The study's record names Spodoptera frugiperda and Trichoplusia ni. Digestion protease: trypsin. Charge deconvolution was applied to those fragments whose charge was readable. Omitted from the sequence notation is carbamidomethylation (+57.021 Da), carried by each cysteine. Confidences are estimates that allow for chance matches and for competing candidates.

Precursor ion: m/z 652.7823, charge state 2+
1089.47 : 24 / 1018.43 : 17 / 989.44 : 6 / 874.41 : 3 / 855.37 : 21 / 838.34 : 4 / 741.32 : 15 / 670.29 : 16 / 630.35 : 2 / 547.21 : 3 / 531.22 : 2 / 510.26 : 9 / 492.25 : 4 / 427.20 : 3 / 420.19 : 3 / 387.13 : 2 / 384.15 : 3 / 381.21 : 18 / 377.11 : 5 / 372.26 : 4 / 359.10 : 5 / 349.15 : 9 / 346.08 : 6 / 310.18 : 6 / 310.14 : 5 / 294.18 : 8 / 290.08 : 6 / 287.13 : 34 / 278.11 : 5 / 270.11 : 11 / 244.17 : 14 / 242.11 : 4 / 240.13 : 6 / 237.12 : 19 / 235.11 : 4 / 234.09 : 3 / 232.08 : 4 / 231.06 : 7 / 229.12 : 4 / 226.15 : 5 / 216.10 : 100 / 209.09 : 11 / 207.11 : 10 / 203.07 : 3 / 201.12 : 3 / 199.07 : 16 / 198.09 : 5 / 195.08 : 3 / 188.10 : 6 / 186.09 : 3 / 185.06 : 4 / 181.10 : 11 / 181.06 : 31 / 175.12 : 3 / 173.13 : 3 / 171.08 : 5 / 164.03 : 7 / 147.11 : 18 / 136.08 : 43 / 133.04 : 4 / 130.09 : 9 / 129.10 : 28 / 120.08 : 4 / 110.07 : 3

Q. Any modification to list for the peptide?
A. No, none to report.

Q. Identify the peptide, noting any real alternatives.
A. SQAYNACESFK (very strong, 99%)

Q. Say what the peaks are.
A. 120.08 is imm(F), 129.10 is y1-H2O, 130.09 is y1-NH3, 133.04 is imm(C(cam)), 136.08 is imm(Y), 147.11 is y1, 186.09 is int NA, 188.10 is a2, 198.09 is b2-H2O, 199.07 is b2-NH3, 207.11 is int AY-CO, 216.10 is b2, 232.08 is int AC, 235.11 is int AY, 270.11 is b3-NH3, 278.11 is int YN, 287.13 is b3, 290.08 is int CE, 294.18 is y2, 349.15 is int AYN, 359.10 is int CES-H2O, 377.11 is int CES, 381.21 is y3, 420.19 is int AYNA, 492.25 is y4-H2O, 510.26 is y4, 547.21 is b5-NH3, 670.29 is y5, 741.32 is y6, 838.34 is y7-NH3, 855.37 is y7, 1018.43 is y8, 1089.47 is y9

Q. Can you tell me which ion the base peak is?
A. Identity of m/z 216.10: b2 - the first 2 residues (SQ), charge 1+.

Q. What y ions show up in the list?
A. y1, y2, y3, y4, y5, y6, y7, y8 and y9.